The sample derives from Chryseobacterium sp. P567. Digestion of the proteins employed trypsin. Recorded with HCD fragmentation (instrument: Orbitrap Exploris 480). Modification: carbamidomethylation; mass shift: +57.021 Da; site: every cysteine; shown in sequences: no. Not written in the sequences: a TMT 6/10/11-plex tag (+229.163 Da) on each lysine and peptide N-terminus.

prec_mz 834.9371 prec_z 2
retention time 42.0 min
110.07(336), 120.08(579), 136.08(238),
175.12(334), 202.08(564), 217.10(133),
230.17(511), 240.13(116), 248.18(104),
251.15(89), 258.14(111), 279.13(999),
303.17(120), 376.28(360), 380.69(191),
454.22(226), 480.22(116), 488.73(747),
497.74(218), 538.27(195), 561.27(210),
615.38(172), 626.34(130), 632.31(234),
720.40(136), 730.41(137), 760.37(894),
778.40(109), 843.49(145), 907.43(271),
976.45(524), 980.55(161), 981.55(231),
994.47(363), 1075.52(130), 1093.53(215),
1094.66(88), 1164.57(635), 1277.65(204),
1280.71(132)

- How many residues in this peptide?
  13 amino acid residues.

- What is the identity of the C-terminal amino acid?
  Tyrosine, Y.

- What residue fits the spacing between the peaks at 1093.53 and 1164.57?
  Difference 71.04, in line with alanine (A) (residue mass 71.04).

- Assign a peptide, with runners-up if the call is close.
  SEDAQFSVAIIPY
Certainty: firm, 99%

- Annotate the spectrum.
  y2 279.13
b5 760.37
b9 1164.57
imm. F 120.08
b7-H2O 976.45
whole tag 230.17
b7 994.47
b6 907.43
imm. Y 136.08
b4 632.31
b8 1093.53
b3 561.27
b10 1277.65
b8-H2O 1075.52
SVA-H2O internal 240.13
SVA internal 258.14

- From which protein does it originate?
  Riboflavin synthase (EG352_12815, A0A1Z3W549, Chryseobacterium indologenes), residues 149 to 161.